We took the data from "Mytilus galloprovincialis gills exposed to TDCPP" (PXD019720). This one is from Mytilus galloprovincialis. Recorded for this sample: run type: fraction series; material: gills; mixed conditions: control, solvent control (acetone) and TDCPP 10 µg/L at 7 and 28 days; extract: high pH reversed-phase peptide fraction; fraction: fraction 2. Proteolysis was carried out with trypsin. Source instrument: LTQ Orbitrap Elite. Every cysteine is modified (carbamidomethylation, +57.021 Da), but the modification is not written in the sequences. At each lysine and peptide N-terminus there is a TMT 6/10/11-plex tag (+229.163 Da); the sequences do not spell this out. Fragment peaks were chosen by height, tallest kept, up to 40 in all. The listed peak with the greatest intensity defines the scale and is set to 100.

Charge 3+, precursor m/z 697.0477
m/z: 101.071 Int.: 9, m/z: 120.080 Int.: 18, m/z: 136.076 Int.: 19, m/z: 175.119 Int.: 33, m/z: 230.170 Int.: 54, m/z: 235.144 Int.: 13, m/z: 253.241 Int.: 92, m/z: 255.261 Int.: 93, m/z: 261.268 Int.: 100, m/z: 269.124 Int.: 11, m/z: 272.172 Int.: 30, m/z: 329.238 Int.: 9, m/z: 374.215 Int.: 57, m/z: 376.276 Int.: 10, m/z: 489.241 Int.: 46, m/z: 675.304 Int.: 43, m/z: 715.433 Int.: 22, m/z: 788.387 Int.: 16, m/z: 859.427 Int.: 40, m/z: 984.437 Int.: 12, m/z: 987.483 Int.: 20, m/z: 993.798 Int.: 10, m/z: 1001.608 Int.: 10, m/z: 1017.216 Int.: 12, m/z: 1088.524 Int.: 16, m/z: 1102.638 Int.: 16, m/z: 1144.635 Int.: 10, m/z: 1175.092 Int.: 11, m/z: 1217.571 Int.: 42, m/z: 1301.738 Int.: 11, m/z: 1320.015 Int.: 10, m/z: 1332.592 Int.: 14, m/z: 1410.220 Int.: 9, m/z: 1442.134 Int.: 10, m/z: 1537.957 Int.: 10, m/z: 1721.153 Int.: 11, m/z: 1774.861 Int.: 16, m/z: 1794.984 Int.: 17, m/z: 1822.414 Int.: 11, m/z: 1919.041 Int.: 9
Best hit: VKADETQAIADDAQR
Estimated probability: 99%
Precursor mass error: -0.2 ppm
Bond coverage: 11 of 14
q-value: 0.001
Source protein: Dynein heavy chain, axonemal (MGAL_10B071738, A0A8B6E1I1)
Stretches of unproven order: K2-A3, A10-D11, A13-Q14
Assigned peaks: {"immonium Q": 101.071, "y1": 175.119, "tag ion": 230.170, "b1": 329.238, "y3": 374.215, "y4": 489.241, "y6": 675.304, "y7": 788.387, "y8": 859.427, "y9": 987.483, "b5": 1001.608, "y10": 1088.524, "b6": 1102.638, "y11": 1217.571, "b8": 1301.738, "y12": 1332.592}